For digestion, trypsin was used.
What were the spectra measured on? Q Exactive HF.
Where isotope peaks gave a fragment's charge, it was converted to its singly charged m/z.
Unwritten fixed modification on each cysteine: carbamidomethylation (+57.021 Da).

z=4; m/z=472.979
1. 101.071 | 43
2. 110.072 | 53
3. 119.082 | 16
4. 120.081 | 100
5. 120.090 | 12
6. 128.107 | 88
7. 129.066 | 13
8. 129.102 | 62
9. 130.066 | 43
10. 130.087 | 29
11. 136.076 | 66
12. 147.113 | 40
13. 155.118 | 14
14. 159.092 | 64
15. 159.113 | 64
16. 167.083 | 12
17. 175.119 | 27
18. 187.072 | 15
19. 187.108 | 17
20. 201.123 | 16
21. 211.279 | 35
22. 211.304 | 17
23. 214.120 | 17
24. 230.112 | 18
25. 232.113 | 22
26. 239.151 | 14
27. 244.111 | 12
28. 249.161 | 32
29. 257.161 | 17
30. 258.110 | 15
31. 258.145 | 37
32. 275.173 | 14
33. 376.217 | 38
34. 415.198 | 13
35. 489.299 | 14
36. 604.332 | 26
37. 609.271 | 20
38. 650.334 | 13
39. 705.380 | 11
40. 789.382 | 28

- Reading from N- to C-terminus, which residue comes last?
  It is lysine (K).

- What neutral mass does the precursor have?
  Taking the proton mass 1.00728 off the m/z and then multiplying by 4 gives 1887.887 Da.

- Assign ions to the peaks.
  101.07	immonium Q
110.07	immonium H
120.08	immonium F
129.10	y1-H2O
130.09	y1-NH3
147.11	y1
159.09	immonium W
257.16	y2-H2O
258.15	y2-NH3
275.17	y2
376.22	y3
415.20	b3
489.30	y4
604.33	y5
609.27	b5
705.38	y6

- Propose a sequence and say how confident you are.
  {"REEHGWFNQTDLTQK": "99%"}